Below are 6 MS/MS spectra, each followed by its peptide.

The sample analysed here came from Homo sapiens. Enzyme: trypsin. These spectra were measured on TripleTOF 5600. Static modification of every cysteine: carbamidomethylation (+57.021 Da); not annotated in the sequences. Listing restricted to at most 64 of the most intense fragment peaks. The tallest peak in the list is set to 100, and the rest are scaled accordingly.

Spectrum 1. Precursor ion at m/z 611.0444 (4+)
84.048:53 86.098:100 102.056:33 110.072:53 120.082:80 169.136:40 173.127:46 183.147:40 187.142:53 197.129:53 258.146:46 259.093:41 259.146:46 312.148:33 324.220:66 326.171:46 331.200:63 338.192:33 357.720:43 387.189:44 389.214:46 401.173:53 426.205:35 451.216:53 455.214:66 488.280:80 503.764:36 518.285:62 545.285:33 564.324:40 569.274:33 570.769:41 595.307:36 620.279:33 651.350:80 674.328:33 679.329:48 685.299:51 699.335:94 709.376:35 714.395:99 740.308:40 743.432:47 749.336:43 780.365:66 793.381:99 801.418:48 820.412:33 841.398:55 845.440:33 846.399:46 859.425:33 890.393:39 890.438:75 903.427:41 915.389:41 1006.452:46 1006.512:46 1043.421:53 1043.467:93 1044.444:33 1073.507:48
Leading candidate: VWAHYEEQPVEEVMPVLEEK
Conf.: strong, 90%
Alternative assignments: -
Modified residues: none
Explained intensity: 25%
Observed mass: 2440.148 Da
What each peak is:
84.048 53 none
86.098 100 L/I immonium
102.056 33 E immonium
110.072 53 H immonium
120.082 80 none
169.136 40 none
173.127 46 none
183.147 40 none
187.142 53 none
197.129 53 none
258.146 46 y2-H2O
259.093 41 none
259.146 46 none
312.148 33 none
324.220 66 none
326.171 46 internal PVE
331.200 63 none
338.192 33 none
357.720 43 none
387.189 44 y3-H2O
389.214 46 none
401.173 53 none
426.205 35 none
451.216 53 none
455.214 66 internal PVEE
488.280 80 none
503.764 36 none
518.285 62 y4
545.285 33 none
564.324 40 none
569.274 33 none
570.769 41 b9²⁺
595.307 36 none
620.279 33 none
651.350 80 none
674.328 33 none
679.329 48 none
685.299 51 none
699.335 94 none
709.376 35 none
714.395 99 y6
740.308 40 none
743.432 47 none
749.336 43 b12²⁺
780.365 66 none
793.381 99 none
801.418 48 none
820.412 33 none
841.398 55 none
845.440 33 y7
846.399 46 none
859.425 33 none
890.393 39 none
890.438 75 none
903.427 41 none
915.389 41 b7
1006.452 46 none
1006.512 46 none
1043.421 53 none
1043.467 93 b8
1044.444 33 none
1073.507 48 none

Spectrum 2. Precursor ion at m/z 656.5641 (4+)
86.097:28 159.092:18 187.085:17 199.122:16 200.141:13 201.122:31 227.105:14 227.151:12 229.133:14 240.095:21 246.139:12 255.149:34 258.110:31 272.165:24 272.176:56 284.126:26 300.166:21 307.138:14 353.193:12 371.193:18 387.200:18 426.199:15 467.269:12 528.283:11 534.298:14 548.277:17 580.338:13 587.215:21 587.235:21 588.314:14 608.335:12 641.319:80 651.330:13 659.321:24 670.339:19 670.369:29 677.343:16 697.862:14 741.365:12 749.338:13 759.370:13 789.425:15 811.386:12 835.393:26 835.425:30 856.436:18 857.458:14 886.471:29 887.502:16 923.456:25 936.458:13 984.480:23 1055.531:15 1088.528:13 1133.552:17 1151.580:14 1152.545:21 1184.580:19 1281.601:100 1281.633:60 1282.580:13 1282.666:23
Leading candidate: DIIEHLNTSGAPADTSDPLQQICK
Conf.: strong, 90%
Alternative assignments: -
Modified residues: only the fixed ones
Explained intensity: 25%
Observed mass: 2622.227 Da
What each peak is:
86.097 28 L/I immonium
159.092 18 none
187.085 17 none
199.122 16 none
200.141 13 none
201.122 31 a2
227.105 14 none
227.151 12 none
229.133 14 none
240.095 21 none
246.139 12 none
255.149 34 none
258.110 31 none
272.165 24 none
272.176 56 none
284.126 26 none
300.166 21 none
307.138 14 y2
353.193 12 none
371.193 18 none
387.200 18 none
426.199 15 none
467.269 12 none
528.283 11 none
534.298 14 none
548.277 17 y4
580.338 13 internal PLQQI
587.215 21 none
587.235 21 none
588.314 14 none
608.335 12 none
641.319 80 none
651.330 13 b13-H2O²⁺
659.321 24 y5-NH3
670.339 19 none
670.369 29 none
677.343 16 none
697.862 14 none
741.365 12 none
749.338 13 none
759.370 13 b15-H2O²⁺
789.425 15 y6
811.386 12 none
835.393 26 y16-H2O²⁺
835.425 30 b7
856.436 18 none
857.458 14 none
886.471 29 y7
887.502 16 none
923.456 25 none
936.458 13 b8
984.480 23 y8-NH3
1055.531 15 none
1088.528 13 y9
1133.552 17 b11-H2O
1151.580 14 b11
1152.545 21 none
1184.580 19 none
1281.601 100 none
1281.633 60 none
1282.580 13 none
1282.666 23 none

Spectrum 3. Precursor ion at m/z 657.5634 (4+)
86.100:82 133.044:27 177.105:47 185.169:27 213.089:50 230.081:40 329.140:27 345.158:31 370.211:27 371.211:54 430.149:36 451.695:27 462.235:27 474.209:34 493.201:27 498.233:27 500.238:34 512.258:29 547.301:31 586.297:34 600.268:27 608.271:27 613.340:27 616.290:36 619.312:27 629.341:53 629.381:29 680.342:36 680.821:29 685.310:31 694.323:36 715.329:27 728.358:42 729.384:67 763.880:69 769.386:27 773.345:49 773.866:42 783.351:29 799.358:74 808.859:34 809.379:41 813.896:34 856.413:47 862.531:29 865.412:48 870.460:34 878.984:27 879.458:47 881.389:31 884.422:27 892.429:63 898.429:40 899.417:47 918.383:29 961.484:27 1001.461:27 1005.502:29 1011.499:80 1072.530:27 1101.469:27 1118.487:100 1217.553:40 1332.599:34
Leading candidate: AGLQEGDQVLAVNDVDFQDIEHSK
Conf.: strong, 90%
Alternative assignments: -
Modified residues: none
Explained intensity: 22%
Observed mass: 2626.224 Da
What each peak is:
86.100 82 none
133.044 27 none
177.105 47 none
185.169 27 none
213.089 50 none
230.081 40 none
329.140 27 none
345.158 31 none
370.211 27 b4
371.211 54 none
430.149 36 none
451.695 27 none
462.235 27 none
474.209 34 none
493.201 27 none
498.233 27 none
500.238 34 y4
512.258 29 none
547.301 31 none
586.297 34 none
600.268 27 none
608.271 27 none
613.340 27 y5
616.290 36 none
619.312 27 none
629.341 53 none
629.381 29 none
680.342 36 none
680.821 29 none
685.310 31 none
694.323 36 none
715.329 27 y12-NH3²⁺
728.358 42 y6
729.384 67 none
763.880 69 none
769.386 27 none
773.345 49 none
773.866 42 none
783.351 29 none
799.358 74 b8
808.859 34 none
809.379 41 none
813.896 34 none
856.413 47 y7
862.531 29 none
865.412 48 y15²⁺
870.460 34 none
878.984 27 none
879.458 47 none
881.389 31 b9-NH3
884.422 27 none
892.429 63 none
898.429 40 b9
899.417 47 none
918.383 29 none
961.484 27 none
1001.461 27 none
1005.502 29 none
1011.499 80 b10
1072.530 27 none
1101.469 27 y9-NH3
1118.487 100 none
1217.553 40 none
1332.599 34 y11

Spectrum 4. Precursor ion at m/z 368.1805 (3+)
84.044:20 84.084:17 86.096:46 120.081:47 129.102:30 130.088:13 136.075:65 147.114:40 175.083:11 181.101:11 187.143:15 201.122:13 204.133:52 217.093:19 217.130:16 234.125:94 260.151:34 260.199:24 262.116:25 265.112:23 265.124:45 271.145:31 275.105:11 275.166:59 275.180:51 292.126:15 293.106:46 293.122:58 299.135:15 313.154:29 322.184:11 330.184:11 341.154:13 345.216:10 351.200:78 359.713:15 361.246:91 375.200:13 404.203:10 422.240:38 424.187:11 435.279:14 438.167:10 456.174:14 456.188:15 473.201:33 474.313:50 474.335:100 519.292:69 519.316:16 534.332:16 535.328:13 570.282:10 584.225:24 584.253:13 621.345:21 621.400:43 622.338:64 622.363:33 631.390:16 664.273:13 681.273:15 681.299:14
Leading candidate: YEYQPFAGK
Conf.: strong, 90%
Alternative assignments: -
Modified residues: none
Explained intensity: 32%
Observed mass: 1101.520 Da
What each peak is:
84.044 20 E-H2O immonium
84.084 17 none
86.096 46 none
120.081 47 F immonium
129.102 30 y1-H2O
130.088 13 y1-NH3
136.075 65 Y immonium
147.114 40 y1
175.083 11 none
181.101 11 none
187.143 15 none
201.122 13 none
204.133 52 y2
217.093 19 none
217.130 16 none
234.125 94 none
260.151 34 y5²⁺
260.199 24 none
262.116 25 none
265.112 23 none
265.124 45 a2
271.145 31 none
275.105 11 b2-H2O
275.166 59 y3
275.180 51 none
292.126 15 none
293.106 46 none
293.122 58 none
299.135 15 none
313.154 29 none
322.184 11 none
330.184 11 none
341.154 13 none
345.216 10 none
351.200 78 none
359.713 15 none
361.246 91 none
375.200 13 none
404.203 10 none
422.240 38 y4
424.187 11 none
435.279 14 none
438.167 10 b3-H2O
456.174 14 b3
456.188 15 none
473.201 33 none
474.313 50 none
474.335 100 none
519.292 69 y5
519.316 16 none
534.332 16 none
535.328 13 none
570.282 10 none
584.225 24 b4
584.253 13 none
621.345 21 none
621.400 43 none
622.338 64 none
622.363 33 none
631.390 16 none
664.273 13 b5-NH3
681.273 15 none
681.299 14 b5

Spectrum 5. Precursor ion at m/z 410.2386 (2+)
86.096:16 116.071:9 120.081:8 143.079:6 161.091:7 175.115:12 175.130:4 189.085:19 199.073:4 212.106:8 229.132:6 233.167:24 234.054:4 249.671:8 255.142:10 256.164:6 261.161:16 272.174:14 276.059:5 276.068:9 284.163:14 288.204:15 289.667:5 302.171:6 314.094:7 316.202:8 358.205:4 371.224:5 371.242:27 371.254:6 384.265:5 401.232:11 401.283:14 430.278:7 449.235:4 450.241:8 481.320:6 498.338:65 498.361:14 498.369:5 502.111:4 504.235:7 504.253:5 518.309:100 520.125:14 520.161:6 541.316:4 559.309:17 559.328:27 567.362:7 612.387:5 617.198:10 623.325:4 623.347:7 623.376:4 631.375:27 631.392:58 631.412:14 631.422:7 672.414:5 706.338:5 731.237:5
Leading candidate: STLFVPR
Conf.: strong, 95%
Alternative assignments: -
Modified residues: none
Explained intensity: 39%
Observed mass: 818.463 Da
What each peak is:
86.096 16 L/I immonium
116.071 9 none
120.081 8 F immonium
143.079 6 none
161.091 7 a2
175.115 12 none
175.130 4 none
189.085 19 b2
199.073 4 none
212.106 8 none
229.132 6 none
233.167 24 none
234.054 4 none
249.671 8 none
255.142 10 y2-NH3
256.164 6 none
261.161 16 none
272.174 14 y2
276.059 5 none
276.068 9 none
284.163 14 b3-H2O
288.204 15 none
289.667 5 none
302.171 6 b3
314.094 7 none
316.202 8 y5²⁺
358.205 4 y6-NH3²⁺
371.224 5 none
371.242 27 y3
371.254 6 none
384.265 5 none
401.232 11 prec-H2O²⁺
401.283 14 none
430.278 7 none
449.235 4 b4
450.241 8 none
481.320 6 none
498.338 65 none
498.361 14 none
498.369 5 none
502.111 4 none
504.235 7 none
504.253 5 none
518.309 100 y4
520.125 14 none
520.161 6 none
541.316 4 none
559.309 17 none
559.328 27 none
567.362 7 none
612.387 5 none
617.198 10 none
623.325 4 none
623.347 7 none
623.376 4 none
631.375 27 none
631.392 58 y5
631.412 14 none
631.422 7 none
672.414 5 none
706.338 5 none
731.237 5 none

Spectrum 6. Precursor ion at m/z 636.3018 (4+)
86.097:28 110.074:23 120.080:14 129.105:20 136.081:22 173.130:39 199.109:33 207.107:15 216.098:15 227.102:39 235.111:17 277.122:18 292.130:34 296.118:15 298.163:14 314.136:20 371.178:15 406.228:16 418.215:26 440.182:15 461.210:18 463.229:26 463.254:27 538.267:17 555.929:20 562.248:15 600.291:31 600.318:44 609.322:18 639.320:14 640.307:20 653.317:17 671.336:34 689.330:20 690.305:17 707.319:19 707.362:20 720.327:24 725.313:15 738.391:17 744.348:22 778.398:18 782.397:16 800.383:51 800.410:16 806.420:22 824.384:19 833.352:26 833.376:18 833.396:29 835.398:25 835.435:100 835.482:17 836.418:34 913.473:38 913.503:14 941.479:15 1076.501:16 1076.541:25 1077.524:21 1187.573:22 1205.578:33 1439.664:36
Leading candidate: SLYQSAGVAPESFEYIEAHGTGTK
Conf.: strong, 90%
Alternative assignments: -
Modified residues: none
Explained intensity: 41%
Observed mass: 2541.178 Da
What each peak is:
86.097 28 L/I immonium
110.074 23 H immonium
120.080 14 F immonium
129.105 20 none
136.081 22 none
173.130 39 a2
199.109 33 none
207.107 15 none
216.098 15 internal SAG
227.102 39 none
235.111 17 none
277.122 18 none
292.130 34 none
296.118 15 none
298.163 14 none
314.136 20 internal PES
371.178 15 none
406.228 16 y4
418.215 26 none
440.182 15 internal FEY
461.210 18 none
463.229 26 none
463.254 27 y5
538.267 17 none
555.929 20 y15³⁺
562.248 15 b5-NH3
600.291 31 none
600.318 44 y6
609.322 18 none
639.320 14 none
640.307 20 none
653.317 17 none
671.336 34 y7
689.330 20 b7-H2O
690.305 17 b7-NH3
707.319 19 none
707.362 20 none
720.327 24 none
725.313 15 none
738.391 17 none
744.348 22 none
778.398 18 none
782.397 16 none
800.383 51 y8
800.410 16 none
806.420 22 b8
824.384 19 y15-H2O²⁺
833.352 26 none
833.376 18 none
833.396 29 y15²⁺
835.398 25 none
835.435 100 none
835.482 17 none
836.418 34 none
913.473 38 y9
913.503 14 none
941.479 15 none
1076.501 16 none
1076.541 25 y10
1077.524 21 none
1187.573 22 y11-H2O
1205.578 33 y11
1439.664 36 y13